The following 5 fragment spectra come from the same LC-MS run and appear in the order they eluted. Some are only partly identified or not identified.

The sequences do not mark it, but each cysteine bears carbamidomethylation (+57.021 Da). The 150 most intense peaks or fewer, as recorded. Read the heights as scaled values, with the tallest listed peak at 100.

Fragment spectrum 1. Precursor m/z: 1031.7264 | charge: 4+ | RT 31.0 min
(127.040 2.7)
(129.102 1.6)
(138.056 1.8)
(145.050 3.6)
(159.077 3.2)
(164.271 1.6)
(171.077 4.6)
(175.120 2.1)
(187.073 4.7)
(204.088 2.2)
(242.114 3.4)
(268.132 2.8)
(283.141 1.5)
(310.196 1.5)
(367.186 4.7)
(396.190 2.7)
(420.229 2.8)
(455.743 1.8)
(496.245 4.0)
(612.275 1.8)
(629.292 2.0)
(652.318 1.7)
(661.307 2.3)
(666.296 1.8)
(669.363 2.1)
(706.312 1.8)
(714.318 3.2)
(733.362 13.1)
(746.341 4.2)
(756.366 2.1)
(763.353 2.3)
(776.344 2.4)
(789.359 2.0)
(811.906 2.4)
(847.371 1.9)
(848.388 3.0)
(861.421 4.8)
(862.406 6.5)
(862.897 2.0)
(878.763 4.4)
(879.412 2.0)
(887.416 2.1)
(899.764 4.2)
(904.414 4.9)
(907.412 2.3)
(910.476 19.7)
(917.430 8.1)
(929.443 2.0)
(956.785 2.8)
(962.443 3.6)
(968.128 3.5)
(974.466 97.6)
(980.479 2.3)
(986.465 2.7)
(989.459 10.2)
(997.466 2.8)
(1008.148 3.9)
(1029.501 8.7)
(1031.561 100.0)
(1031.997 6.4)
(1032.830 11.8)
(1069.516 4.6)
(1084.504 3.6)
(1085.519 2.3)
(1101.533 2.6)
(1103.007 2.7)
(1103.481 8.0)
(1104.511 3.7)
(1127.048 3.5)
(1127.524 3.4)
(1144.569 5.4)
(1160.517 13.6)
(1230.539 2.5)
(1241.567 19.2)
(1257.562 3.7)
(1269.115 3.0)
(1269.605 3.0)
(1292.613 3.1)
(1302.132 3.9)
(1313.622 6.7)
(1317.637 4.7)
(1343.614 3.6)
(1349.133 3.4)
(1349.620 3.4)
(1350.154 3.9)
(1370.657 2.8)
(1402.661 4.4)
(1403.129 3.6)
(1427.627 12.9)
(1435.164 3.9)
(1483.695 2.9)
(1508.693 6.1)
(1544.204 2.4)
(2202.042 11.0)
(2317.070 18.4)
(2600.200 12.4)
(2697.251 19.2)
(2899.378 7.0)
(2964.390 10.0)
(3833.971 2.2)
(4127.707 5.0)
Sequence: no reliable match

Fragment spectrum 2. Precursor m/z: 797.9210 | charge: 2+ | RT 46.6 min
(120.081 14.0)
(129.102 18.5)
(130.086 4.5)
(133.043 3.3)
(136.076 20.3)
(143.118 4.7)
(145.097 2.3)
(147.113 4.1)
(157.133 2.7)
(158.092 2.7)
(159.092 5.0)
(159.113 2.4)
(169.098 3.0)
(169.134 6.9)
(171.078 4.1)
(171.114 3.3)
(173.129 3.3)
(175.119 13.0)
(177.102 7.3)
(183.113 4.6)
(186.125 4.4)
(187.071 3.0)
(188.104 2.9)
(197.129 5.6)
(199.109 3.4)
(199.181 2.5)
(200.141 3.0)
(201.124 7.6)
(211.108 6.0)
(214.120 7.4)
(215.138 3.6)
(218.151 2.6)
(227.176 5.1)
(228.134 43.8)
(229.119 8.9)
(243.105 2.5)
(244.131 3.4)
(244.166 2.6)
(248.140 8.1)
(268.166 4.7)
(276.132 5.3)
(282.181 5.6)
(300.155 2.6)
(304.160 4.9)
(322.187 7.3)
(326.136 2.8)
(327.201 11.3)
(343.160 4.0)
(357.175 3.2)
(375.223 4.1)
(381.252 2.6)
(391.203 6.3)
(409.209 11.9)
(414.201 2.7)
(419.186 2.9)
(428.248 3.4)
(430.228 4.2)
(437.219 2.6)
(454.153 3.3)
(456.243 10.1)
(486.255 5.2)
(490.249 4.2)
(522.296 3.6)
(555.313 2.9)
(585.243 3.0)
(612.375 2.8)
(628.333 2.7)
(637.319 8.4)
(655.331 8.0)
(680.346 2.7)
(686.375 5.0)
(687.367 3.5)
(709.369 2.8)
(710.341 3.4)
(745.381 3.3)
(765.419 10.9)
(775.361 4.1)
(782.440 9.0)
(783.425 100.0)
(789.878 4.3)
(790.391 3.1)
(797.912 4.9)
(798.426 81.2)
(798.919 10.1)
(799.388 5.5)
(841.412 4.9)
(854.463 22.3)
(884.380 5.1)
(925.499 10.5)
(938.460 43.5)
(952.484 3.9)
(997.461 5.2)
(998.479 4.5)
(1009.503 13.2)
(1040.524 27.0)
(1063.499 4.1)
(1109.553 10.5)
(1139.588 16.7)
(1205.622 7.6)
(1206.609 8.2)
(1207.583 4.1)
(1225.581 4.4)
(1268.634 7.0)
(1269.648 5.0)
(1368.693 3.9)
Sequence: LNVEVDAAPPVDLN[Deamidated]K (prob. 98%)
Molecular formula: C70H115N17O25
Ions assigned: [(129.10, "y(1)-H2O"), (130.09, "y(1)-NH3"), (147.11, "y(1)"), (200.14, "a(2)"), (211.11, "b(2)-NH3"), (228.13, "b(2)"), (327.20, "b(3)"), (343.16, "internal NVE"), (357.18, "internal VDAA"), (375.22, "y(3)"), (409.21, "internal PPVD"), (428.25, "a(4)"), (456.24, "b(4)"), (490.25, "y(4)"), (555.31, "b(5)"), (637.32, "internal PPVDLN[Deamidated]"), (686.38, "y(6)"), (765.42, "y(7)-H2O"), (783.43, "y(7)"), (854.46, "y(8)"), (925.50, "y(9)"), (1040.52, "y(10)"), (1139.59, "y(11)"), (1268.63, "y(12)"), (1269.65, "y(12) M+1")]

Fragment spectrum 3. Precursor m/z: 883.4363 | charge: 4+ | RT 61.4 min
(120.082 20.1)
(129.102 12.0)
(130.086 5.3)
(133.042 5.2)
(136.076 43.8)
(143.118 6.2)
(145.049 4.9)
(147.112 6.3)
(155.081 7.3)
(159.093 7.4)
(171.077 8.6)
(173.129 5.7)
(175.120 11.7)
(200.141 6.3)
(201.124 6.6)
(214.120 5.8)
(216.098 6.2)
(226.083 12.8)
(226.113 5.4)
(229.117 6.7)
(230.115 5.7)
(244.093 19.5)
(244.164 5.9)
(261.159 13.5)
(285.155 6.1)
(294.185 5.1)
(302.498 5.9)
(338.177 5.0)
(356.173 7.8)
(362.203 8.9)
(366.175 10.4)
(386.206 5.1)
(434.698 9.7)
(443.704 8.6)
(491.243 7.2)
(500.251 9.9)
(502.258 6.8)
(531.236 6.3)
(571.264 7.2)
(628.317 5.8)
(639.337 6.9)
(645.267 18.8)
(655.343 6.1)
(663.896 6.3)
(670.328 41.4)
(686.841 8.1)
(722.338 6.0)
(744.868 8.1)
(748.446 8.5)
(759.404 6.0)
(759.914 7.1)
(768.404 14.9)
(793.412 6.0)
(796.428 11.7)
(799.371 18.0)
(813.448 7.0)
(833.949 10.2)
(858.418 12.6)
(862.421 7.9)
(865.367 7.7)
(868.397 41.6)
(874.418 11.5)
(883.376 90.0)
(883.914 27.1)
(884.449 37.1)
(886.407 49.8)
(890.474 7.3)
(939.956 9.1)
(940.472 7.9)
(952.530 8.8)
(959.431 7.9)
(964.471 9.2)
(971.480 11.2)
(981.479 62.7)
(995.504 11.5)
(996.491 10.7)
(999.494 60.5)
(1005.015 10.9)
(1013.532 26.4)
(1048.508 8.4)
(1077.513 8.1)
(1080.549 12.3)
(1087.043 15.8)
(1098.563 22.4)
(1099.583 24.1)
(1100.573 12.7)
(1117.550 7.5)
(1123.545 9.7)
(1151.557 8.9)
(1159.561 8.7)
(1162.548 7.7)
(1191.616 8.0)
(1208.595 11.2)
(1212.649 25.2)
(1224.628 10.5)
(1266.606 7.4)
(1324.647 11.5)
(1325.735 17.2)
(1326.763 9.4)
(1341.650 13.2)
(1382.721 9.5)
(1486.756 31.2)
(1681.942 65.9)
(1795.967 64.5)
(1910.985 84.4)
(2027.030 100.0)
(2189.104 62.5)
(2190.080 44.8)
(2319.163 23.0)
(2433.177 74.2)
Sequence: FAHTNVESLVNEYDDN[Deamidated]GEGIILFRPSHLTNK (prob. 75%); else FAHTNVESLVN[Deamidated]EYDDNGEGIILFRPSHLTNK (prob. 10%)
These differ only in where the modification sits.
Ions assigned (best match): [(120.08, "immonium F"), (129.10, "y(1)-H2O"), (130.09, "y(1)-NH3"), (136.08, "immonium Y"), (147.11, "y(1)"), (173.13, "internal SL-CO"), (201.12, "internal SL"), (214.12, "internal NV"), (216.10, "internal TN"), (226.08, "internal NE-H2O"), (229.12, "b(4)(2+)"), (244.09, "internal NE"), (261.16, "y(2)"), (356.17, "b(3)"), (362.20, "y(3)"), (434.70, "b(8)-H2O(2+)"), (443.70, "b(8)(2+)"), (491.24, "b(9)-H2O(2+)"), (500.25, "b(9)(2+)"), (571.26, "b(5)"), (670.33, "b(6)"), (748.45, "y(13)(2+)"), (796.43, "y(7)"), (799.37, "b(7)"), (858.42, "a(8)"), (868.40, "b(8)-H2O"), (886.41, "b(8)"), (890.47, "y(16)-NH3(2+)"), (952.53, "y(8)"), (981.48, "b(9)-H2O"), (999.49, "b(9)"), (1005.02, "y(18)-H2O(2+)"), (1080.55, "b(10)-H2O"), (1087.04, "y(19)-NH3(2+)"), (1098.56, "b(10)"), (1099.58, "y(9)"), (1151.56, "y(20)-NH3(2+)"), (1208.60, "y(21)-NH3(2+)"), (1266.61, "y(22)(2+)"), (1324.65, "b(12)-NH3"), (1341.65, "b(12)"), (1681.94, "y(15)"), (2027.03, "y(18)"), (2190.08, "y(19)"), (2319.16, "y(20)"), (2433.18, "y(21)")]

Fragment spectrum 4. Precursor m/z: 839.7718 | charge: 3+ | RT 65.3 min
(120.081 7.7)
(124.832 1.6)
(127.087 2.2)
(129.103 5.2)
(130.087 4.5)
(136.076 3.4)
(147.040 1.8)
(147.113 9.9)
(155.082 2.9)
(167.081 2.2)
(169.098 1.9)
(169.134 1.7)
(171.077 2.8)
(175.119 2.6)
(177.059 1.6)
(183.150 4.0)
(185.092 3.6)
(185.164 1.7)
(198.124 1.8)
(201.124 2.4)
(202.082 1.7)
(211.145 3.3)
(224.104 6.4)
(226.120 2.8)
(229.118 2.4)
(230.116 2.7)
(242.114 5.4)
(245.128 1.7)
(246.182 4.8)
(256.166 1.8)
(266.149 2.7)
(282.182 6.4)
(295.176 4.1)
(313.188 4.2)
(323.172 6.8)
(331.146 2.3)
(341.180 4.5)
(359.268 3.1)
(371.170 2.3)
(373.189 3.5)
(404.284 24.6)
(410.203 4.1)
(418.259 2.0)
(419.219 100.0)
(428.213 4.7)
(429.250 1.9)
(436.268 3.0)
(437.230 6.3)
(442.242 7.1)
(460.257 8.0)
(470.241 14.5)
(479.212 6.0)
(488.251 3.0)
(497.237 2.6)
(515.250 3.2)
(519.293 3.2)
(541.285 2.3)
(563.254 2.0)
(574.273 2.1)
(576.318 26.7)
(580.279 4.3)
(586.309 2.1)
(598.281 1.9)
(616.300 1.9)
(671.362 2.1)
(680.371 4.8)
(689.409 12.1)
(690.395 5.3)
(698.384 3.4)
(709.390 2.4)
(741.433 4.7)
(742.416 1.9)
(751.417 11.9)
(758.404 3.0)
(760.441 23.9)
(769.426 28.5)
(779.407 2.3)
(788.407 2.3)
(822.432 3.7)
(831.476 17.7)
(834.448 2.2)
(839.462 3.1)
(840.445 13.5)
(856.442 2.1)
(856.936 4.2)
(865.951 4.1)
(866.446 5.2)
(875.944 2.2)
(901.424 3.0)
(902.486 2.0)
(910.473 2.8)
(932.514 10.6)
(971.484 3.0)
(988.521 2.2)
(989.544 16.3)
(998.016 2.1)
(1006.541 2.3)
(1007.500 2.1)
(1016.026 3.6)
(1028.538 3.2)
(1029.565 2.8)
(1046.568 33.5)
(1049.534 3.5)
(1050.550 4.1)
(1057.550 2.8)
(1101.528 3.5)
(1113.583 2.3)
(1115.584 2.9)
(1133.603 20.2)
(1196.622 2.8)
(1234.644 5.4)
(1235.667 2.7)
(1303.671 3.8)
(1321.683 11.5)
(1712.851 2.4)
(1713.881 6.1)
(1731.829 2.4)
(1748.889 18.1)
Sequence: GPSVFPLAPSSK[Formyl]STSGGTAALGCLVK (prob. 90%)
Molecular formula: C110H181N29O36S
Ions assigned: [(120.08, "immonium F"), (127.09, "a(2)"), (129.10, "y(1)-H2O"), (130.09, "y(1)-NH3"), (147.11, "y(1)"), (155.08, "b(2)"), (167.08, "internal PS-H2O"), (169.10, "internal AP"), (183.15, "internal PL-CO"), (185.09, "internal PS"), (202.08, "internal SGG"), (211.15, "internal PL"), (224.10, "b(3)-H2O"), (230.12, "internal GTA"), (242.11, "b(3)"), (245.13, "internal FP"), (246.18, "y(2)"), (256.17, "internal AAL"), (282.18, "internal PLA"), (313.19, "a(4)"), (323.17, "b(4)-H2O"), (331.15, "internal LGC"), (341.18, "b(4)"), (359.27, "y(3)"), (373.19, "internal CLV"), (428.21, "internal PSSK[Formyl]"), (429.25, "internal FPLA"), (460.26, "a(5)"), (470.24, "b(5)-H2O"), (488.25, "b(5)"), (515.25, "internal PSSK[Formyl]S"), (519.29, "y(4)"), (576.32, "y(5)"), (680.37, "b(7)-H2O"), (689.41, "y(6)"), (698.38, "b(7)"), (741.43, "a(8)"), (751.42, "b(8)-H2O"), (760.44, "y(7)"), (769.43, "b(8)"), (831.48, "y(8)"), (865.95, "y(18)-H2O(2+)"), (866.45, "y(18)-NH3(2+)"), (910.47, "y(19)(2+)"), (932.51, "y(9)"), (989.54, "y(10)"), (1006.54, "y(21)-H2O(2+)"), (1046.57, "y(11)"), (1115.58, "y(12)-H2O"), (1133.60, "y(12)"), (1196.62, "b(12)"), (1234.64, "y(13)"), (1303.67, "y(14)-H2O"), (1321.68, "y(14)"), (1748.89, "y(18)")]

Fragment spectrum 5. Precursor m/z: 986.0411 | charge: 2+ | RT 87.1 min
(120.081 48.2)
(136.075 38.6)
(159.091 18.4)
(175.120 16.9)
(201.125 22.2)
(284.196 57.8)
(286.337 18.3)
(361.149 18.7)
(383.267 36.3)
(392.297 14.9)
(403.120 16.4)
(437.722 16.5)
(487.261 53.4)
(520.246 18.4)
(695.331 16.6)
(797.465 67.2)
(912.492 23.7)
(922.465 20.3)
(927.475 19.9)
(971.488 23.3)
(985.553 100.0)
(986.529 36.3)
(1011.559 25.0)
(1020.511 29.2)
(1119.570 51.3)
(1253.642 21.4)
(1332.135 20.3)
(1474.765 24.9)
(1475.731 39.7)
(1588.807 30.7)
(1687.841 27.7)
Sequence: AVIVIQDIFGWQ[Deamidated]LPNTR (prob. 75%)
Ions assigned: [(120.08, "immonium F"), (159.09, "immonium W"), (175.12, "y(1)"), (284.20, "b(3)"), (383.27, "b(4)"), (487.26, "y(4)"), (1119.57, "y(9)"), (1475.73, "y(12)"), (1588.81, "y(13)")]

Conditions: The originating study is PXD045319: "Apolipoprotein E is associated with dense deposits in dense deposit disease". Sample source (organism): Homo sapiens. Conditions of this sample: material: laser-microdissected glomeruli (FFPE kidney biopsy). Protease: trypsin.